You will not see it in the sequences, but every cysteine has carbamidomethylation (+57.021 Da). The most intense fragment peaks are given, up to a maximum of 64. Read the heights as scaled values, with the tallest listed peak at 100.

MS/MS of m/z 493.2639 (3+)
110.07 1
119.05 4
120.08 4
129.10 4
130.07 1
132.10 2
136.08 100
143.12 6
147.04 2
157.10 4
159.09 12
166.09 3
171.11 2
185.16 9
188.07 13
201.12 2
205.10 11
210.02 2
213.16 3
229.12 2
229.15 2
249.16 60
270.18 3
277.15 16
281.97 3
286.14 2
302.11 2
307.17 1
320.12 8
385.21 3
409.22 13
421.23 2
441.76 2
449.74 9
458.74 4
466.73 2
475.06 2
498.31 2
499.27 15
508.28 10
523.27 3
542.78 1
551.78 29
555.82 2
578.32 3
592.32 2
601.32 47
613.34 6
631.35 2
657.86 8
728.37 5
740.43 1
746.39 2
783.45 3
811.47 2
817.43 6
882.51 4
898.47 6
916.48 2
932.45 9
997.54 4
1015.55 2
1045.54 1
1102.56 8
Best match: YLVGLDARKAADW
Confidence: 0.99
Modified residues: none
Calculated monoisotopic mass: 1476.7725 Da
Intensity explained: 75%
Taxon: Homo sapiens
Precursor neutral mass: 1476.770 Da
Labelled peaks:
110.07 1 unassigned
119.05 4 unassigned
120.08 4 unassigned
129.10 4 int VG-CO
130.07 1 unassigned
132.10 2 unassigned
136.08 100 imm Y
143.12 6 int GL-CO
147.04 2 unassigned
157.10 4 int VG
159.09 12 imm W
166.09 3 unassigned
171.11 2 int GL
185.16 9 int LV-CO
188.07 13 unassigned
201.12 2 int LD-CO
205.10 11 y1
210.02 2 unassigned
213.16 3 int LV
229.12 2 int LD
229.15 2 unassigned
249.16 60 a2
270.18 3 int LVG
277.15 16 b2
281.97 3 unassigned
286.14 2 int GLD
302.11 2 y2-H2O
307.17 1 unassigned
320.12 8 y2
385.21 3 int VGLD
409.22 13 y7++
421.23 2 unassigned
441.76 2 unassigned
449.74 9 unassigned
458.74 4 unassigned
466.73 2 y8++
475.06 2 unassigned
498.31 2 unassigned
499.27 15 unassigned
508.28 10 unassigned
523.27 3 y9++
542.78 1 y10-H2O++
551.78 29 y10++
555.82 2 unassigned
578.32 3 unassigned
592.32 2 y11-H2O++
601.32 47 y11++
613.34 6 unassigned
631.35 2 unassigned
657.86 8 y12++
728.37 5 unassigned
740.43 1 unassigned
746.39 2 y6
783.45 3 unassigned
811.47 2 unassigned
817.43 6 y7
882.51 4 unassigned
898.47 6 unassigned
916.48 2 unassigned
932.45 9 y8
997.54 4 unassigned
1015.55 2 unassigned
1045.54 1 y9
1102.56 8 y10

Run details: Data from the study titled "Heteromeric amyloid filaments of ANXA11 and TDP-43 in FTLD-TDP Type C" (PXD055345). The specimen is from Homo sapiens. Sample details: material: prefrontal cortex, sarkosyl-insoluble filament extract; clinical group: FTLD-TDP type C; extract: sarkosyl-insoluble, chymotrypsin digest; fraction: 1. Digestion protease: chymotrypsin. Fragmentation by HCD; spectra measured on Q Exactive Plus.